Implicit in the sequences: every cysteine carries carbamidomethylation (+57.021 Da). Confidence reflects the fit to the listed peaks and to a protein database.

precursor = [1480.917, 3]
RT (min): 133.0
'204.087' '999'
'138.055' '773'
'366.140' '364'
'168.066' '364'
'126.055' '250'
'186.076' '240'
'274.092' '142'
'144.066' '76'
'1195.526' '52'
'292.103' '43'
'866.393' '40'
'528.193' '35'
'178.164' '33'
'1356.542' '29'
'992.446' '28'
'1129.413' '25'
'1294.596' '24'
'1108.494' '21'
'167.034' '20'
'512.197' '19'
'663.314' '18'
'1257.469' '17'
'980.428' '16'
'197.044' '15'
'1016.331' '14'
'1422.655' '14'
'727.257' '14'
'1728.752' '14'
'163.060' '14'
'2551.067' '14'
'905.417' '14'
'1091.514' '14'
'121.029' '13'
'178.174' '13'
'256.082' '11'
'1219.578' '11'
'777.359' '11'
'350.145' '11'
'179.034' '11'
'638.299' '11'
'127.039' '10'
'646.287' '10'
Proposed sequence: unassigned
Neutral mass: 4439.729 Da

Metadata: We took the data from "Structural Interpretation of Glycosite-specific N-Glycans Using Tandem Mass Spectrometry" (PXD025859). The sample was digested using trypsin. Recorded with HCD fragmentation (instrument: Orbitrap Fusion Lumos).